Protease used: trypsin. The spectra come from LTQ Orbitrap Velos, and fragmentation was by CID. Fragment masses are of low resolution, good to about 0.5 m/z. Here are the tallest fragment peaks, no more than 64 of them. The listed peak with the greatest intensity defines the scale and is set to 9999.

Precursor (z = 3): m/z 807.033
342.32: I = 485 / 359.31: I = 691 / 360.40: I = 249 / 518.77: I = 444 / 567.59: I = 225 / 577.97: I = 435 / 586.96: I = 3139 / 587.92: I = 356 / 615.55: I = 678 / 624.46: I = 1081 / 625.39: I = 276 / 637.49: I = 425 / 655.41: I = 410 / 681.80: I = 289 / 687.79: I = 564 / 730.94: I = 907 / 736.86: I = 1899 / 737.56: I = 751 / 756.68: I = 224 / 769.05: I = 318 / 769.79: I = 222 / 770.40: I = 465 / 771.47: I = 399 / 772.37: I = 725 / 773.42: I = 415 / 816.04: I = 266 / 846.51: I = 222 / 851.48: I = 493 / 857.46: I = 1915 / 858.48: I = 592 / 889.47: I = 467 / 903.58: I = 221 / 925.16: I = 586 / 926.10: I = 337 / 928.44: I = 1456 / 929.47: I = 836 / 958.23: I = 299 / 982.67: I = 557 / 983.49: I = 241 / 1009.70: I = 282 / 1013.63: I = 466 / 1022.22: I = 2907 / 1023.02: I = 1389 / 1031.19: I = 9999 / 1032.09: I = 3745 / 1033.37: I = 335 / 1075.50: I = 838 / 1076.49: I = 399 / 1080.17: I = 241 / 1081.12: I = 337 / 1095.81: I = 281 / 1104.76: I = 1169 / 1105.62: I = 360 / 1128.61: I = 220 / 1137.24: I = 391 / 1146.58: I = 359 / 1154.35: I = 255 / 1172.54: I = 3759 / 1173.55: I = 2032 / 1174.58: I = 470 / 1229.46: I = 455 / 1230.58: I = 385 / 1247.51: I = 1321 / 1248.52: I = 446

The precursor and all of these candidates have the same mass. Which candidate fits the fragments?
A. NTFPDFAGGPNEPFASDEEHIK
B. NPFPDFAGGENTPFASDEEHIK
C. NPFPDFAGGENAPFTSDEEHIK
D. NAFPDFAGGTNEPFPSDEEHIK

Result: B, NPFPDFAGGENTPFASDEEHIK. Matched b and y ions by option: 11 for A, 22 for B, 19 for C and 6 for D.

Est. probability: 99%
Ion assignments: {"b3": 359.31, "y10^2": 586.96, "b12^2": 624.46, "y5": 655.41, "y20^3": 736.86, "y6": 770.40, "b7-NH3": 772.37, "b7-NH3 isotope": 773.42, "y15^2": 816.04, "b8": 846.51, "y16^2": 851.48, "y7": 857.46, "y7 isotope": 858.48, "y8": 928.44, "y8 isotope": 929.47, "y19-H2O^2": 1022.22, "y19^2": 1031.19, "y9": 1075.50, "y9 isotope": 1076.49, "y20^2": 1104.76, "b11": 1146.58, "y10": 1172.54, "y10 isotope": 1173.55, "b12": 1247.51, "b12 isotope": 1248.52}